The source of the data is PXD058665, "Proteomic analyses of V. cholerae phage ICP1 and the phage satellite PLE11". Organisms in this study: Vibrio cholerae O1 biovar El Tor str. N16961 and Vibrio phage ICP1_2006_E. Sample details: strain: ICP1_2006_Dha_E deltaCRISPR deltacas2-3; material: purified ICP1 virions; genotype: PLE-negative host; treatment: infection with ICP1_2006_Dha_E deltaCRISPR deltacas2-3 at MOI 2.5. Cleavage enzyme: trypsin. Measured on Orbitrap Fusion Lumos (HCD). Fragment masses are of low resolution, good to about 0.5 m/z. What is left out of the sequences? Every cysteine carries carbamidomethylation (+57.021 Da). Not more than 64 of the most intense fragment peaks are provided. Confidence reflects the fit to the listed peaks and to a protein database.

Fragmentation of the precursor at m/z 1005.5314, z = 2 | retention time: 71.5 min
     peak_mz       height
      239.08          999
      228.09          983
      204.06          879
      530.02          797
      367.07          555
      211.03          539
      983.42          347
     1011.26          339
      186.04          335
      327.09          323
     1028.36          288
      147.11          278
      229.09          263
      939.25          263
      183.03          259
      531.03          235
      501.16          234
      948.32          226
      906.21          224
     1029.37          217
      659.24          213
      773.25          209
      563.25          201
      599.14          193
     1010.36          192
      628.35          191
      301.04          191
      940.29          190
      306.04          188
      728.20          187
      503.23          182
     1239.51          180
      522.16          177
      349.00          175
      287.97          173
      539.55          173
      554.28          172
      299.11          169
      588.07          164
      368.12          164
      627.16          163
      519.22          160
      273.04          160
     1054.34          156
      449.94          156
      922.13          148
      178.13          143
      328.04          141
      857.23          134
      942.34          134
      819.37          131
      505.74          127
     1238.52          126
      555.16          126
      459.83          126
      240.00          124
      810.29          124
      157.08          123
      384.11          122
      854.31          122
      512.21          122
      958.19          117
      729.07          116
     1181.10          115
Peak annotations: b2 (228.09); y2 (204.06); y4 (530.02); y3 (367.07); b2-NH3 (211.03); y2-H2O (186.04); b3 (327.09); b9 (1028.36); y1 (147.11); y4 M+1 (531.03); b9 M+1 (1029.37); y5 (659.24); b9-H2O (1010.36); b6 (728.20); a3 (299.11); y3 M+1 (368.12); b5 (627.16); b11 (1238.52); y4-H2O (512.21); b6 M+1 (729.07)
Leading candidate: LNVYHTQTAPLIEYYGK
Confidence in the match: 0.99
Mods: none
Chemical formula: C94H140N22O27
Calculated monoisotopic mass: 2009.0258 Da
Intensity explained: 44%
Bonds covered: 11 of 16
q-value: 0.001
Order taken from the database: L1-N2, Y4-H5, Q7-A9, P10-L11